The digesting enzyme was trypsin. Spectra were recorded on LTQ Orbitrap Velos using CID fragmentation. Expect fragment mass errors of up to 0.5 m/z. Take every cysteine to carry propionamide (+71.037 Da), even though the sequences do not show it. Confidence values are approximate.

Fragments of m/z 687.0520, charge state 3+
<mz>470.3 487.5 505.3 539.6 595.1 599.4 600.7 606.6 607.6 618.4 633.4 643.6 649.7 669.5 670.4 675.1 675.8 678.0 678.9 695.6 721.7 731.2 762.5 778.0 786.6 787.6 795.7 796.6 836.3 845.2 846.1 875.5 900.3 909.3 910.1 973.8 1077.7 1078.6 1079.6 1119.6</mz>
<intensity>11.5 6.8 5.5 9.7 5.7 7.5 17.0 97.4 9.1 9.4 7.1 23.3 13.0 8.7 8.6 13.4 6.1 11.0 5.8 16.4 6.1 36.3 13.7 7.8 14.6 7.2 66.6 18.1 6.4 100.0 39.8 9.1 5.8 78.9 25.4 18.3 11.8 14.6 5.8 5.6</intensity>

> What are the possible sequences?
#1 IEKVEAPFGDKNLILSTGK, 99%

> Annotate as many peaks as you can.
505.3 y5
618.4 y6
695.6 y13²⁺
731.2 y14²⁺
795.7 y15²⁺
845.2 y16²⁺
909.3 y17²⁺
606.6 y17³⁺
649.7 y18³⁺
470.3 b4
599.4 b5
721.7 b13²⁺
778.0 b14²⁺
786.6 y15-H2O²⁺
973.8 y18²⁺ or y9

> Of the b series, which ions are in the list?
b4, b5, b13 and b14.

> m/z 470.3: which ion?
m/z 470.3 is identified as b4, representing the first 4 residues (IEKV), charge 1+.

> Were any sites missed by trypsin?
2 missed: after K3 and K11.

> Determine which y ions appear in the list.
y5, y6, y13, y14, y15, y16, y17 and y18.